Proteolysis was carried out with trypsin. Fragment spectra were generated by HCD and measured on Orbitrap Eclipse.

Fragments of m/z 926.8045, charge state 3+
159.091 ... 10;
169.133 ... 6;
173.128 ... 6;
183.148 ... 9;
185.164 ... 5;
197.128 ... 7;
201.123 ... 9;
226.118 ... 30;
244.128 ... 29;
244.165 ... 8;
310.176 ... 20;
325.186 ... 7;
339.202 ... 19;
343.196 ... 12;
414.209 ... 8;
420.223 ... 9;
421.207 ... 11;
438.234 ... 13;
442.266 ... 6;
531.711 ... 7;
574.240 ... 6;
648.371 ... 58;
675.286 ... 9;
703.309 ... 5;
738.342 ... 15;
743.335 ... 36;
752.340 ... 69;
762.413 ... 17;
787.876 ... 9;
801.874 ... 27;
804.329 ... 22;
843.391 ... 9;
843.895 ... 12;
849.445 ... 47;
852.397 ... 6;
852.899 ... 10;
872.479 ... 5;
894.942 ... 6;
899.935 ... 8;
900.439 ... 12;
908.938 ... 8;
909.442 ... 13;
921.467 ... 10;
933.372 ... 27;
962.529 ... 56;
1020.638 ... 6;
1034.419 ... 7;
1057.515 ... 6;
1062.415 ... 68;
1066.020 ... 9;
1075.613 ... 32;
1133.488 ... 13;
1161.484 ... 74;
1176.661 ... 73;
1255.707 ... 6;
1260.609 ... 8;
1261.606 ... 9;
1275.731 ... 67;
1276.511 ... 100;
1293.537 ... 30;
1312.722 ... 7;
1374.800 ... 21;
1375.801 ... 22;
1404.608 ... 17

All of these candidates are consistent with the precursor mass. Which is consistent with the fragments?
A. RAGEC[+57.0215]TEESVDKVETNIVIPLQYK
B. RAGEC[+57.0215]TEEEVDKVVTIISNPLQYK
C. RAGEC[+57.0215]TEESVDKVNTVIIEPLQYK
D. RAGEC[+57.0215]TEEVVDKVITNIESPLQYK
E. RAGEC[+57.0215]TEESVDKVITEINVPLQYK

Answer: B

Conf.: almost certain
Peak annotations:
  173.128 VT-CO internal
  201.123 VT internal
  244.128 DK internal
  310.176 y2
  325.186 NPL internal
  339.202 PLQ internal
  343.196 VDK internal
  414.209 b4
  420.223 y3-H2O
  421.207 y3-NH3
  438.234 y3
  442.266 VDKV internal
  531.711 b9++
  574.240 b5
  648.371 y5
  675.286 b6
  743.335 b13-H2O++
  752.340 b13++
  762.413 y6
  801.874 b14++
  804.329 b7
  843.391 b15-H2O++
  843.895 b15-H2O++ isotope
  849.445 y7
  852.397 b15++
  852.899 b15++ isotope
  899.935 b16-H2O++
  900.439 b16-H2O++ isotope
  908.938 b16++
  909.442 b16++ isotope
  933.372 b8
  962.529 y8
  1034.419 a9
  1057.515 b19-NH3++
  1062.415 b9
  1066.020 b19++
  1075.613 y9
  1133.488 a10
  1161.484 b10
  1176.661 y10
  1275.731 y11
  1276.511 b11
  1374.800 y12
  1375.801 y12 isotope
  1404.608 b12